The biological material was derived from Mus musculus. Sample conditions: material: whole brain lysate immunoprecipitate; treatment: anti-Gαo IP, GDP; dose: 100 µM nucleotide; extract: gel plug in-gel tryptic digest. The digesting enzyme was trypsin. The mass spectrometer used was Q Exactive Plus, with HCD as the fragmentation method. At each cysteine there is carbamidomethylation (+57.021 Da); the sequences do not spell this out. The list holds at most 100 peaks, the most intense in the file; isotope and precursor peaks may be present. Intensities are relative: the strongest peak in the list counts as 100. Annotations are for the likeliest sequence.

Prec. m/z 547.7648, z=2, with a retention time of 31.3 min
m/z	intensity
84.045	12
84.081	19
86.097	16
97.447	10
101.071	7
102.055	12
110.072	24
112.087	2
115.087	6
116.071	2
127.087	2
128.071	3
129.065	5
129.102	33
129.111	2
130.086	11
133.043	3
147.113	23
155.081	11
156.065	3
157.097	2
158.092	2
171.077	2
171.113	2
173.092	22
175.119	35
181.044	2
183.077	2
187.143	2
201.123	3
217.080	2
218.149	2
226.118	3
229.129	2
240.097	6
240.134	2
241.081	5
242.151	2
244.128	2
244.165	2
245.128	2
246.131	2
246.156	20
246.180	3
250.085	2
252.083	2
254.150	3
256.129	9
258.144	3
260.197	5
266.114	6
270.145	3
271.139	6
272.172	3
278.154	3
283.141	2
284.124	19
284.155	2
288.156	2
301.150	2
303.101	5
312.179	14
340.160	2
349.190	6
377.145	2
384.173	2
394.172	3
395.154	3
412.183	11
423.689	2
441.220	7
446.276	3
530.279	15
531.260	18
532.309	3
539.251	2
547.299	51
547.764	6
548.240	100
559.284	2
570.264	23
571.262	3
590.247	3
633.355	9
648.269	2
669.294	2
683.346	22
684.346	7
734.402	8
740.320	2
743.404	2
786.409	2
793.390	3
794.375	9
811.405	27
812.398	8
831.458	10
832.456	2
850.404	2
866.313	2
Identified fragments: y1 175.119; y2 312.179; y3 441.220; y4 570.264; y5 683.346; y6 811.405; b1 156.065; b2 284.124; b3 412.183; y1-NH3 158.092; y6-H2O 793.390; y6-NH3 794.375; b2-H2O 266.114; b3-H2O 394.172; b3-NH3 395.154; a1 128.071; a2 256.129; precursor-NH3^2 539.251; precursor^2 547.764; imm(E-H2O) 84.045; imm(L/I) 86.097; imm(Q) 101.071; imm(E) 102.055; imm(H) 110.072; imm(R-NH3) 112.087; y5 M+1 684.346
Candidates:
#1 [+26.0157]-EQQIEEHR - 80%
Observed mass: 1093.515 Da